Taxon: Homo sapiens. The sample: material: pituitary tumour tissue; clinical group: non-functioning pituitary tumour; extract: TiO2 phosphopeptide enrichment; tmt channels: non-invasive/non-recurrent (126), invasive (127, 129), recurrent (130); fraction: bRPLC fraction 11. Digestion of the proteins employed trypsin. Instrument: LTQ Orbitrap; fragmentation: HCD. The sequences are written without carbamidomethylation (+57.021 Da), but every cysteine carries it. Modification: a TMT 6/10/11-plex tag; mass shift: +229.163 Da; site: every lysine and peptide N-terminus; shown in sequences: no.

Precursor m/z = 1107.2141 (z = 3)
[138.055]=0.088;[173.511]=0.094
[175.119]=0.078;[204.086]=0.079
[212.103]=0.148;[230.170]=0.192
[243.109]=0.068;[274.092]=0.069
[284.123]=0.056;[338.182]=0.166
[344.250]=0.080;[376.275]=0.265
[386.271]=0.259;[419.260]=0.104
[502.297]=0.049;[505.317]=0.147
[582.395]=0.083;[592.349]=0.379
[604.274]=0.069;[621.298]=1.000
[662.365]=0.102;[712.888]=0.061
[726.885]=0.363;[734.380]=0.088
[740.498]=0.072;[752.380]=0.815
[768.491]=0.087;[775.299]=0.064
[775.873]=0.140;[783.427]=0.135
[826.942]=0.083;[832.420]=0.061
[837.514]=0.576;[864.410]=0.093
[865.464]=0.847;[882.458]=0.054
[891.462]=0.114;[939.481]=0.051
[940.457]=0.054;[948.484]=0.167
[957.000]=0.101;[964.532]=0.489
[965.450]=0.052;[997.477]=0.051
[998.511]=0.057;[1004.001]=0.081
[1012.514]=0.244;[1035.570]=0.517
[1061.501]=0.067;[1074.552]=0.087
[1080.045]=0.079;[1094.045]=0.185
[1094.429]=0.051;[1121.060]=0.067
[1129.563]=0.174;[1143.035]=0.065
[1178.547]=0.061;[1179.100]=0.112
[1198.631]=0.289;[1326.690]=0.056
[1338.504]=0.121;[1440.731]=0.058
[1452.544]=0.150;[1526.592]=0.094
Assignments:
376.275: y1
505.317: y2
592.349: y3
752.380: y4
865.464: y5
964.532: y6
1035.570: y7
1198.631: y8
1326.690: y9
1440.731: y10
386.271: b1
582.395: b3
768.491: b5
775.873: b12++
832.420: b13++
940.457: b15++
997.477: b16++
1061.501: b17++
1143.035: b18++
1178.547: b19++
837.514: b6-H3PO4
419.260: b6-H3PO4++
662.365: b11-H3PO4++
726.885: b12-H3PO4++
783.427: b13-H3PO4++
826.942: b14-H3PO4++
891.462: b15-H3PO4++
948.484: b16-H3PO4++
1012.514: b17-H3PO4++
1094.045: b18-H3PO4++
1129.563: b19-H3PO4++
1179.100: b20-H3PO4++
740.498: a5
1074.552: prec-H3PO4+++
243.109: internal-NQ
230.170: cleaved tag
Candidate sequences: {"RPVSVS(ph)PSSSQEISENQYAVICSEK": "95%"}
Mods: phosphorylation on S6
Molecular formula: C132[13C]8H230N35[15N]2O51PS
Theoretical neutral mass: 3318.6209 Da
Error: -0.1 ppm
Matched intensity: 70%
Bonds covered: 15 of 24
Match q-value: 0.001
Source protein: Syntaxin-binding protein 5 (STXBP5, Q5T5C0)
Order not fixed by the main ion series: P2-V3, S4-V5, S6-E12, S14-E15